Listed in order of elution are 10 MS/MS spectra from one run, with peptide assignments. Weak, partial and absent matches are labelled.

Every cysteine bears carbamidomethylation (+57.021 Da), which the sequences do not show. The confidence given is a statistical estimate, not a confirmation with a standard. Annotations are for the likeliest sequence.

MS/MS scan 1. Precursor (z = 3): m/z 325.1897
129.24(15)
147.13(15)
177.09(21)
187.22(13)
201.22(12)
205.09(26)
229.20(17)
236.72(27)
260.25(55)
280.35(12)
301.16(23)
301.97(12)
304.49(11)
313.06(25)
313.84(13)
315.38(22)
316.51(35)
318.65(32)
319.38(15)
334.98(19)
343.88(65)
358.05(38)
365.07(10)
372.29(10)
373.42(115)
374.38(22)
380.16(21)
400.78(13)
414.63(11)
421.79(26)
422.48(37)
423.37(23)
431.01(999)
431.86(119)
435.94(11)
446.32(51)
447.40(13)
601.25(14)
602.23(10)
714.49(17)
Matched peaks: 260.25 (y(2)) | 431.01 (y(7)^2) | 236.72 (b(4)^2) | 301.16 (b(5)^2) | 358.05 (b(6)^2) | 421.79 (y(7)-H2O^2) | 373.42 (y(3) or y(6)^2)
Possible peptides:
1. LDDKELLK (confidence 75%)
2. LDKDEIIK (confidence 20%)
The evidence is split between these peptides.

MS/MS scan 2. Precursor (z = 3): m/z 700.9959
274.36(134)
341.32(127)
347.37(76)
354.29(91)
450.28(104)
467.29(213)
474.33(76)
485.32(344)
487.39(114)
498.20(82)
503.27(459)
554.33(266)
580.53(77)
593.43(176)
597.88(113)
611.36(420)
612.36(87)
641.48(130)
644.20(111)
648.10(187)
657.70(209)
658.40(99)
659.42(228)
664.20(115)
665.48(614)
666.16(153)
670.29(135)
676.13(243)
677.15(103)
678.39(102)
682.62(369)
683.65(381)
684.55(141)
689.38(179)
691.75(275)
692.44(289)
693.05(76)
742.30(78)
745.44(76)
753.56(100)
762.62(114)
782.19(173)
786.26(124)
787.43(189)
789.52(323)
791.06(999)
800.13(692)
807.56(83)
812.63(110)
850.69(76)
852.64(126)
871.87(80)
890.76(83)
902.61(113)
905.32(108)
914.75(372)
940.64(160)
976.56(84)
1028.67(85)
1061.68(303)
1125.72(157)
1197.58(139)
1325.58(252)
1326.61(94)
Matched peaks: 274.36 (y(3)) | 659.42 (y(6)) | 787.43 (y(7)) | 1028.67 (y(9)) | 1125.72 (y(10)) | 503.27 (b(5)) | 976.56 (b(10)) | 786.26 (b(15)^2) | 850.69 (b(16)^2) | 914.75 (b(17)^2) | 742.30 (y(14)-H2O^2) | 485.32 (b(5)-H2O) | 670.29 (b(7)-NH3)
Possible peptides:
1. SSQSLPSDSSPQLQQEQPTG (confidence 90%)

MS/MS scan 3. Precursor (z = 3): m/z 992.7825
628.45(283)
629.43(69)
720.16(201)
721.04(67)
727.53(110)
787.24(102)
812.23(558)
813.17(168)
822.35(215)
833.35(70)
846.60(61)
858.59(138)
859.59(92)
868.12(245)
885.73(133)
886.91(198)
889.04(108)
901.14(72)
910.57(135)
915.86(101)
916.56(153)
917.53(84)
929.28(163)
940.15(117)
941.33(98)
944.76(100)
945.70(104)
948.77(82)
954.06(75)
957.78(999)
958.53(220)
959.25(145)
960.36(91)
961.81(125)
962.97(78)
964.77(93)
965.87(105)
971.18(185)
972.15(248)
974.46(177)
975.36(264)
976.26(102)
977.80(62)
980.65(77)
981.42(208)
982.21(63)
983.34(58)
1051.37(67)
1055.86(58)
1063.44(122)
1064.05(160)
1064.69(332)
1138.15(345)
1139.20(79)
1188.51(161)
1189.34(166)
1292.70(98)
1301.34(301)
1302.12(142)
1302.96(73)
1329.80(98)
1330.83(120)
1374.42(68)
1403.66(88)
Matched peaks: 628.45 (y(5)) | 727.53 (y(6)) | 858.59 (y(7)) | 720.16 (y(12)^2) | 812.23 (y(14)^2) | 885.73 (y(15)^2) | 929.28 (y(16)^2) | 1064.05 (y(19)^2) | 1188.51 (y(21)^2) | 1301.34 (y(23)^2) | 868.12 (y(23)^3) | 1329.80 (y(24)^2) | 957.78 (y(17)^2 or y(8)) | 629.43 (y(5) isotope) | 859.59 (y(7) isotope)
Possible peptides:
1. SGSSGPETFNVGSM[Oxidation]PSPQQQVMVGQMHR (confidence 98%)

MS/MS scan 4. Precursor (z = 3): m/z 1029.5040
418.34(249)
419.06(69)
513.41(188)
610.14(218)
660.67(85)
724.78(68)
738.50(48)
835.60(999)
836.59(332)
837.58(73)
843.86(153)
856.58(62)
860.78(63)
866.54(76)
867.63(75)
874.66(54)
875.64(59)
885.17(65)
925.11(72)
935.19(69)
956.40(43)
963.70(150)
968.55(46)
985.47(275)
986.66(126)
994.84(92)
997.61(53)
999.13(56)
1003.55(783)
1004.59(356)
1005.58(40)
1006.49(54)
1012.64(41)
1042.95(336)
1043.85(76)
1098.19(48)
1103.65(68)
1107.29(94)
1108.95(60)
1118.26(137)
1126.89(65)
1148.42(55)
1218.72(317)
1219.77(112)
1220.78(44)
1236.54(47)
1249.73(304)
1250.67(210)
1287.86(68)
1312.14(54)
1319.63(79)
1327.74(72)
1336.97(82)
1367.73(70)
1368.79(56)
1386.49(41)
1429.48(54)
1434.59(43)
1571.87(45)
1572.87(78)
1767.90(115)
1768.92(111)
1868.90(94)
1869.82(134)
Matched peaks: 513.41 (y(4)) | 738.50 (y(6)) | 835.60 (y(7)) | 418.34 (y(7)^2) | 963.70 (y(8)) | 1218.72 (y(11)) | 610.14 (y(11)^2) | 660.67 (y(12)^2) | 860.78 (y(16)^2) | 1042.95 (y(20)^2) | 1107.29 (y(21)^2) | 1336.97 (y(25)^2) | 1003.55 (b(9)) | 1367.73 (b(13)) | 1767.90 (b(17)) | 1868.90 (b(18)) | 935.19 (b(18)^2) | 1287.86 (b(25)^2) | 1103.65 (y(10)-H2O) | 1572.87 (y(15)-H2O) | 1098.19 (y(21)-H2O^2) | 985.47 (b(9)-H2O) | 1236.54 (b(12)-H2O) | 875.64 (b(17)-H2O^2) | 836.59 (y(7) isotope) | 986.66 (b(9)-H2O isotope) | 1004.59 (b(9) isotope) | 1219.77 (y(11) isotope) | 1368.79 (b(13) isotope) | 1768.92 (b(17) isotope) | 1869.82 (b(18) isotope)
Possible peptides:
1. SVVESDQEEPPGLEAAETPSAQPPQPLQR (confidence 90%)

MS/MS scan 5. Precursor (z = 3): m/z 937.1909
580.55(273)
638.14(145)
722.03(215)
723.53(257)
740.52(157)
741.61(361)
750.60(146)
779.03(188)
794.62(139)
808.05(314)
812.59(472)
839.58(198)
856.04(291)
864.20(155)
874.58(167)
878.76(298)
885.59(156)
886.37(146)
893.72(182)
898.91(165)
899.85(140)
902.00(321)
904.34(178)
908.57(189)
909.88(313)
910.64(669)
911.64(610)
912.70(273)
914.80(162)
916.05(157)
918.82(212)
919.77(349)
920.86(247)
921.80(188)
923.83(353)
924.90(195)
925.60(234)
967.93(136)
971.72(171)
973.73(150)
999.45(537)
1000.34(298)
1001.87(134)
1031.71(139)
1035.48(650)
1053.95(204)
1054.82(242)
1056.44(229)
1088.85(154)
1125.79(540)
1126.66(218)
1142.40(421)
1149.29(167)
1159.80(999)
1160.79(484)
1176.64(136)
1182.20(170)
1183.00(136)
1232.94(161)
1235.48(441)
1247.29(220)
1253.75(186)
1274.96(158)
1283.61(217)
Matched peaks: 878.76 (y(8)) | 1159.80 (y(11)) | 1274.96 (y(12)) | 638.14 (y(12)^2) | 722.03 (y(14)^2) | 750.60 (y(15)^2) | 779.03 (y(16)^2) | 885.59 (y(18)^2) | 999.45 (y(20)^2) | 1035.48 (y(21)^2) | 1142.40 (y(23)^2) | 1247.29 (y(25)^2) | 741.61 (b(7)) | 812.59 (b(8)) | 1253.75 (b(12)) | 874.58 (b(18)^2) | 1235.48 (b(25)^2) | 723.53 (b(7)-H2O) | 794.62 (b(8)-H2O) | 893.72 (b(9)-H2O) | 1160.79 (y(11) isotope)
Possible peptides:
1. TSQPITLAVENVGGPADPIAPTIIIPPK (confidence 90%)

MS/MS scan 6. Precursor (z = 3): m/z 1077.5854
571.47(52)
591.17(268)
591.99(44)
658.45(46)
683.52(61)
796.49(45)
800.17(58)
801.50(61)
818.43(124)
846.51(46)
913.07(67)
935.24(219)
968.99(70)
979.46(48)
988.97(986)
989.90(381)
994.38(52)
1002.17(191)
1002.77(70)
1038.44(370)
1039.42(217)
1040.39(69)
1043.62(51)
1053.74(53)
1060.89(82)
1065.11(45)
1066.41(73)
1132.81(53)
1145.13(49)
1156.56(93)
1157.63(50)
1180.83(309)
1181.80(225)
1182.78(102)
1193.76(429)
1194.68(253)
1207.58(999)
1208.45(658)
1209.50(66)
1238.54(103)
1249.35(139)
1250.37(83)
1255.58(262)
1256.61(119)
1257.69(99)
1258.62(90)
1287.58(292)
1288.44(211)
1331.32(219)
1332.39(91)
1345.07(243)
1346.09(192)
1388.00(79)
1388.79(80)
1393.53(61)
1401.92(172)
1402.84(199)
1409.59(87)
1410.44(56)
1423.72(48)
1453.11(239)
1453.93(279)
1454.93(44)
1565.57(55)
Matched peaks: 571.47 (y(5)) | 1180.83 (y(11)) | 591.17 (y(11)^2) | 988.97 (y(18)^2) | 1038.44 (y(19)^2) | 1207.58 (y(22)^2) | 1287.58 (y(23)^2) | 1345.07 (y(24)^2) | 1409.59 (y(25)^2) | 1453.11 (y(26)^2) | 1002.17 (y(27)^3) | 658.45 (b(6)) | 818.43 (b(7)) | 1043.62 (b(9)) | 1156.56 (b(10)) | 1255.58 (b(11)) | 1453.93 (b(13)) | 913.07 (b(16)^2) | 801.50 (b(7)-NH3) | 1238.54 (b(11)-NH3) | 1157.63 (b(10) isotope) | 1181.80 (y(11) isotope) | 1256.61 (b(11) isotope) | 1454.93 (b(13) isotope)
Possible peptides:
1. INVSEDCPQLVPTEEILIPVGEVKPITLK (confidence 90%)

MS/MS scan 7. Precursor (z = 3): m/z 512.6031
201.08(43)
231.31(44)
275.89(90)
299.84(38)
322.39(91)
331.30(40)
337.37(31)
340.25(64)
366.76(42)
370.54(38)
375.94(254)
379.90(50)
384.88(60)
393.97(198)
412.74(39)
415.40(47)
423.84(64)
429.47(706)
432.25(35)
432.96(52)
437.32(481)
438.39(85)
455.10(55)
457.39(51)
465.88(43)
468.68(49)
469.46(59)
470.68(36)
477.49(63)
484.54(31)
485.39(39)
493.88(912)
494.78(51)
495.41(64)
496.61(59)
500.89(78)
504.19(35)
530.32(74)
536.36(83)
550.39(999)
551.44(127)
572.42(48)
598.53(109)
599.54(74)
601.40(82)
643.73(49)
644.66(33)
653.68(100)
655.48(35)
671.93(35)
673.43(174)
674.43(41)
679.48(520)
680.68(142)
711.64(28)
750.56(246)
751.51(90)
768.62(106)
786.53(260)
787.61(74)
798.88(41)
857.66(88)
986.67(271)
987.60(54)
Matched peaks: 322.39 (y(2)) | 437.32 (y(3)) | 550.39 (y(4)) | 275.89 (y(4)^2) | 679.48 (y(5)) | 340.25 (y(5)^2) | 750.56 (y(6)) | 375.94 (y(6)^2) | 653.68 (y(11)^2) | 231.31 (b(2)) | 457.39 (b(4)) | 572.42 (b(5)) | 673.43 (b(6)) | 337.37 (b(6)^2) | 786.53 (b(7)) | 393.97 (b(7)^2) | 857.66 (b(8)) | 429.47 (b(8)^2) | 986.67 (b(9)) | 493.88 (b(9)^2) | 655.48 (b(6)-H2O) | 768.62 (b(7)-H2O) | 438.39 (y(3) isotope) | 551.44 (y(4) isotope) | 674.43 (b(6) isotope) | 751.51 (y(6) isotope) | 787.61 (b(7) isotope) | 987.60 (b(9) isotope)
Possible peptides:
1. TELLDTLAEIDFR (confidence 99%)

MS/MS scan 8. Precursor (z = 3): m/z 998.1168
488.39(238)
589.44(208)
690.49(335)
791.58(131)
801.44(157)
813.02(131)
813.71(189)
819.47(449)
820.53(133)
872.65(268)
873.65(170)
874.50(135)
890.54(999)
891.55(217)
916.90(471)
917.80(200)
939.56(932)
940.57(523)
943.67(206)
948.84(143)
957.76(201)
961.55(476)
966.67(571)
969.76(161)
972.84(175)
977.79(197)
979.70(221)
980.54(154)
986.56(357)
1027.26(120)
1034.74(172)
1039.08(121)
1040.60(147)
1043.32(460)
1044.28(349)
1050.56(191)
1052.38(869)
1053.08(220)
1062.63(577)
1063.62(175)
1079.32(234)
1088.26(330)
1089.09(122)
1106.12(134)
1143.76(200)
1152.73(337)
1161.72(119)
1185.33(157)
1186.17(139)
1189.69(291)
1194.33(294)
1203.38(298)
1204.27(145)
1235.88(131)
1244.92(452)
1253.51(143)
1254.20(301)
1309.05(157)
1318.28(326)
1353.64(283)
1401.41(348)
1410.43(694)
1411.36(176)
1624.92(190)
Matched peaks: 939.56 (y(9)) | 1040.60 (y(10)) | 1052.38 (y(18)^2) | 1309.05 (y(23)^2) | 890.54 (b(8)) | 1050.56 (b(9)) | 1152.73 (b(20)^2) | 891.55 (b(8) isotope) | 940.57 (y(9) isotope)
Possible peptides:
1. DNFDIGEVCPWEVYDLTPGPMPSEPK (confidence 90%)

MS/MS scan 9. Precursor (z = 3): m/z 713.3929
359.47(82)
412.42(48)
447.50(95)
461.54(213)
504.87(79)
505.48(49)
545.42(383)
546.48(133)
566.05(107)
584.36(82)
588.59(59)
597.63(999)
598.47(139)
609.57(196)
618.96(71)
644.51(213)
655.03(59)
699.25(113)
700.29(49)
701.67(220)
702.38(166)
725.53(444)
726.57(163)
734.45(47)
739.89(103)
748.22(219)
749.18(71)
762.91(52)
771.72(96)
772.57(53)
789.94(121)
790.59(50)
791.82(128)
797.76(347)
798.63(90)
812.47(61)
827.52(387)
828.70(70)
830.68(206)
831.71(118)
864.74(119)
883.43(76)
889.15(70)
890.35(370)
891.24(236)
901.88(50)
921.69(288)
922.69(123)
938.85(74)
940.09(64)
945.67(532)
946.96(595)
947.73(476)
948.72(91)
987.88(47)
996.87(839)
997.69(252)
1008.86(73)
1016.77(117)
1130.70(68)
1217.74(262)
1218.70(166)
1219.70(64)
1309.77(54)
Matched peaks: 359.47 (y(3)) | 545.42 (y(4)) | 644.51 (y(5)) | 830.68 (y(6)) | 945.67 (y(7)) | 1016.77 (y(8)) | 1130.70 (y(9)) | 566.05 (y(9)^2) | 1217.74 (y(10)) | 609.57 (y(10)^2) | 771.72 (y(13)^2) | 864.74 (y(15)^2) | 725.53 (b(7)) | 921.69 (b(9)) | 461.54 (b(9)^2) | 504.87 (b(10)^2) | 597.63 (b(12)^2) | 655.03 (b(13)^2) | 748.22 (b(14)^2) | 797.76 (b(15)^2) | 890.35 (b(16)^2) | 946.96 (b(17)^2) | 996.87 (b(18)^2) | 588.59 (b(12)-H2O^2) | 987.88 (b(18)-H2O^2) | 546.48 (y(4) isotope) | 726.57 (b(7) isotope) | 831.71 (y(6) isotope) | 922.69 (b(9) isotope) | 1218.70 (y(10) isotope)
Possible peptides:
1. LPSLSVQPVSNADWVWLVK (confidence 99%)

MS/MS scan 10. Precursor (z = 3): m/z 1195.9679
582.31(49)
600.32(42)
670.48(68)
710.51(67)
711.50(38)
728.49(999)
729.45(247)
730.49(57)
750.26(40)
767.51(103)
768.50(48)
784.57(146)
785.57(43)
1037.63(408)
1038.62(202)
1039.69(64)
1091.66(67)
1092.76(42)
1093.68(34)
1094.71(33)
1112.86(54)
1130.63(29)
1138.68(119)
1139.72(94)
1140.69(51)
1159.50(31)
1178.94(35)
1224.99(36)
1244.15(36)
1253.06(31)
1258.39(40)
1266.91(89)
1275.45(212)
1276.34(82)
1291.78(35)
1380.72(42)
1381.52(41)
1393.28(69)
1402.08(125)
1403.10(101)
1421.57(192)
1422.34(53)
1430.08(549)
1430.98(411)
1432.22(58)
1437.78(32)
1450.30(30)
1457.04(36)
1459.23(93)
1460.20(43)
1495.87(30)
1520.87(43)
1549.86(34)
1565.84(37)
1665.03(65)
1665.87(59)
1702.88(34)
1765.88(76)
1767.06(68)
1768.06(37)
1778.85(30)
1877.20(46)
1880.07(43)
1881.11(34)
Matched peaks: 728.49 (y(7)) | 1037.63 (y(10)) | 1138.68 (y(11)) | 1495.87 (y(14)) | 1402.08 (y(26)^2) | 1459.23 (y(27)^2) | 670.48 (b(6)) | 784.57 (b(7)) | 1091.66 (b(10)) | 1291.78 (b(12)) | 1877.20 (b(17)) | 1275.45 (b(23)^2) | 1430.08 (b(26)^2) | 767.51 (b(7)-NH3) | 1520.87 (a(14)) | 729.45 (y(7) isotope) | 768.50 (b(7)-NH3 isotope) | 785.57 (b(7) isotope) | 1038.62 (y(10) isotope) | 1092.76 (b(10) isotope) | 1139.72 (y(11) isotope)
Possible peptides:
1. TLDNLINPPLSLQETQVTIEEVTPLVPPQSGDK (confidence 90%)

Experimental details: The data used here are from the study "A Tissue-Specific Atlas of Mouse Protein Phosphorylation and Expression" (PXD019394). Biological source: Mus musculus. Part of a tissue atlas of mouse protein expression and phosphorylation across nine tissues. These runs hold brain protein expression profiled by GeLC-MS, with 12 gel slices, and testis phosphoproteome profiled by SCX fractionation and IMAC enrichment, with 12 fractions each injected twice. Tissue protein extracts separated by SDS-PAGE (65 µg), gel slices digested in-gel with trypsin; phosphopeptides enriched by SCX fractionation and IMAC; LC-MS/MS on LTQ-Velos-Orbitrap. The sample: run type: fraction series; material: brain; extract: whole proteome, in-gel tryptic digest; fraction: 2. The protein sample was treated with trypsin for digestion. Fragmentation was carried out by CID. Expect fragment mass errors of up to 0.5 m/z.